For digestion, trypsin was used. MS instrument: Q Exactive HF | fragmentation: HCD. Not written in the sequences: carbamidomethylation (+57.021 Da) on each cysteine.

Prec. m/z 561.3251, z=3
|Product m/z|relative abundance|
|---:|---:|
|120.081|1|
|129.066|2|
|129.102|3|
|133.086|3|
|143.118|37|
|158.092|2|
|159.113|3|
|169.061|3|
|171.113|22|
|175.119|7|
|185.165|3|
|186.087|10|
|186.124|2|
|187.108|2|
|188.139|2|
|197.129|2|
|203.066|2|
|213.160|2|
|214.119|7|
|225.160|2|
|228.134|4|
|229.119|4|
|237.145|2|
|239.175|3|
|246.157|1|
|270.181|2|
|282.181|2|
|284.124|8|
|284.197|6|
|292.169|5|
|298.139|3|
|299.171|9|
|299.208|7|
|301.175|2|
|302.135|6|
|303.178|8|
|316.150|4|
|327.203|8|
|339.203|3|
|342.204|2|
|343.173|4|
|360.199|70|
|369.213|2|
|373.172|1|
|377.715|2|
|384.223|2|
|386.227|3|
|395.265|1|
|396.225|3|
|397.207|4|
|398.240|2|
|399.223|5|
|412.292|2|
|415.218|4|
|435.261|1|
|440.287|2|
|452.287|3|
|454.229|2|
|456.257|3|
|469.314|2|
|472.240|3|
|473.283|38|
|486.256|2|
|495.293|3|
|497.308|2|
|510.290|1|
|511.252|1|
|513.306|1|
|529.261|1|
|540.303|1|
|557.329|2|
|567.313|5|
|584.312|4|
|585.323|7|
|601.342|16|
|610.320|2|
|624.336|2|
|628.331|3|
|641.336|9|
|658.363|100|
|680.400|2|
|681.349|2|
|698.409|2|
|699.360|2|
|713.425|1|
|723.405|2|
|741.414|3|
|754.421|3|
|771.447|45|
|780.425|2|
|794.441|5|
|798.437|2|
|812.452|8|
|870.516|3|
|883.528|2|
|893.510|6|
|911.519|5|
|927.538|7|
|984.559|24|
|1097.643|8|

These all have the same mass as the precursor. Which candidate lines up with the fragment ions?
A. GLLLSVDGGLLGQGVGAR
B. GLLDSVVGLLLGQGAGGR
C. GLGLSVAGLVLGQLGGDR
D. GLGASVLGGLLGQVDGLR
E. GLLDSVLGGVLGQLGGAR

E, sequence GLLDSVLGGVLGQLGGAR. Matched b and y ions by option: 10 for A, 9 for B, 3 for C, 4 for D and 23 for E.

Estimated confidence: high, 99%
Peak identities: 658.363 = y7 | 360.199 = y4 | 771.447 = y8 | 473.283 = y5 | 143.118 = a2 | 984.559 = y11 | 171.113 = b2 | 601.342 = y6 | 186.087 = GQ internal | 641.336 = y7-NH3 | 299.171 = LGQ internal | 812.452 = b9 | 303.178 = y3 | 284.124 = DSV-H2O internal | 1097.643 = y12 | 327.203 = VLGG internal | 214.119 = GGV internal | 585.323 = b6 | 175.119 = y1 | 927.538 = y10 | 284.197 = b3 | 893.510 = b10-H2O | 302.135 = DSV internal | 911.519 = b10 | 567.313 = b6-H2O | 399.223 = b4 | 794.441 = b9-H2O | 228.134 = LGG internal | 343.173 = y4-NH3 | 316.150 = LDS internal | 584.312 = y6-NH3 | 415.218 = LDSV internal | 229.119 = LD internal | 870.516 = y9 | 386.227 = y8^2 | 159.113 = SV-CO internal | 185.165 = VL-CO internal | 298.139 = LDS-H2O internal | 754.421 = y8-NH3 | 456.257 = y5-NH3 | 213.160 = VL internal | 187.108 = SV internal | 698.409 = b7 | 203.066 = DS internal | 237.145 = y5^2 | 158.092 = y1-NH3 | 557.329 = a6 | 680.400 = b7-H2O | 486.256 = b5 | 129.066 = GA internal | 301.175 = y6^2 | 398.240 = VLGQ internal | 342.204 = LLD internal | 270.181 = VLG internal | 377.715 = y8-NH3^2 | 883.528 = a10 | 246.157 = y2